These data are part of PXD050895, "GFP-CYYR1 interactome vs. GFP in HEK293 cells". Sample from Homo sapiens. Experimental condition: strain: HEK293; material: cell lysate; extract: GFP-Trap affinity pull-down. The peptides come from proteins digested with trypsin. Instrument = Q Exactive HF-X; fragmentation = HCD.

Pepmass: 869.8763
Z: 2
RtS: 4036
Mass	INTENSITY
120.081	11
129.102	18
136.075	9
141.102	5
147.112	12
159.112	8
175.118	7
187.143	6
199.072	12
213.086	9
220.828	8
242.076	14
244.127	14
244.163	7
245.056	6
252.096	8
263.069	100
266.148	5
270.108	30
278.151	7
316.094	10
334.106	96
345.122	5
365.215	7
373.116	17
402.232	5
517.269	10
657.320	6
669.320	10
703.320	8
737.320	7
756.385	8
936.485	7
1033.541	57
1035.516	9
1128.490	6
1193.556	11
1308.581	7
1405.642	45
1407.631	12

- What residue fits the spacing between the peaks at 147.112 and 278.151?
  Gap: 131.039 | Match: methionine (M) | Residue mass: 131.040

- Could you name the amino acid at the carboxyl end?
  K (lysine).

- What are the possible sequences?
  M(ox)DAPDGCPPAVYEVMK 0.99

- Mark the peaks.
  y1 147.112, y2 278.151, y5 669.320, y8 936.485, y9 1033.541, y9^2 517.269, y11 1193.556, y12 1308.581, y13 1405.642, y13^2 703.320, b2 263.069, b3 334.106, y1-H2O 129.102, b2-CH4SO 199.072, b2-H2O 245.056, b3-CH4SO 270.108, b3-H2O 316.094, internal PD 213.086, internal PPA 266.148, internal PPAV 365.215, internal PDGC 373.116, internal PPAVYE 657.320, immonium Y 136.075

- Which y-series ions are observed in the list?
  y1, y2, y5, y8, y9, y11, y12 and y13.

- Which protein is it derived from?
  Tyrosine-protein kinase CSK (CSK, P41240), residues 405 to 420.

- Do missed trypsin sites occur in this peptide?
  No site was missed.